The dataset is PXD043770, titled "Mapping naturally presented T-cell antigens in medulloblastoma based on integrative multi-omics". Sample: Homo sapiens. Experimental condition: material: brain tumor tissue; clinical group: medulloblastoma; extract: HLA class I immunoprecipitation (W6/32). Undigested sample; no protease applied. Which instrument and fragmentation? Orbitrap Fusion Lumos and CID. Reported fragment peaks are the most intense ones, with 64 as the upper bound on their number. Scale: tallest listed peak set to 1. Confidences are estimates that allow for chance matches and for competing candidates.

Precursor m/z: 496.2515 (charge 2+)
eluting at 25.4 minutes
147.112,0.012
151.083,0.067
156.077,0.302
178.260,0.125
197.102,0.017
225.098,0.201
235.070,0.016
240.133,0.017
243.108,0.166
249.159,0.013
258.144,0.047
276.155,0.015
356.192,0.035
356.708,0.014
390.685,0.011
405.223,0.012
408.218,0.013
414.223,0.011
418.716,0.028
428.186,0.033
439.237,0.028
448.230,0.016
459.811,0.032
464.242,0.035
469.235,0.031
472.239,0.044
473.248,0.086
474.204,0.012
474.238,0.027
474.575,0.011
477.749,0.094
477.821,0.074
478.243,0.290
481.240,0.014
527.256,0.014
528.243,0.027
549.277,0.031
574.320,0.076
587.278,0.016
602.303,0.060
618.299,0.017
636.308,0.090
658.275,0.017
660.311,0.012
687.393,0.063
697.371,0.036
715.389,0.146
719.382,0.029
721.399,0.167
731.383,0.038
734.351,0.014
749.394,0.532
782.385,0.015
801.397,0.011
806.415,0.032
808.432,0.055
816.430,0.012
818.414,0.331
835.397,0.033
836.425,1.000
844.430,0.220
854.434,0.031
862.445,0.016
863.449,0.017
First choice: RTFSGSLSH
P(correct): 99%
Calculated mass: 990.4883 Da | Error: +0.2 ppm | From protein: Cyclin-dependent kinase 12 (CDK12, Q9NYV4) | Taxon: Homo sapiens | Measured neutral mass: 990.488 Da | Stretches of unproven order: S4-G5
Fragment matches:
mz,ion
836.425,b8
749.394,b7
818.414,b8-18
156.077,y1
225.098,y2-18
721.399,a7
243.108,y2
636.308,b6
808.432,a8
258.144,internal-GSL
731.383,b7-18
356.192,y3
835.397,y8
549.277,b5
418.716,b8(2+)
240.133,internal-GSL-18
618.299,b6-18
587.278,y6
734.351,y7
405.223,b3
Looks chimeric with: RAYGPGLEK, charge 2, m/z 495.77; its peaks: y1 147.112, y2 276.155, b4 448.230, b6 602.303, b7 715.389, b8 844.430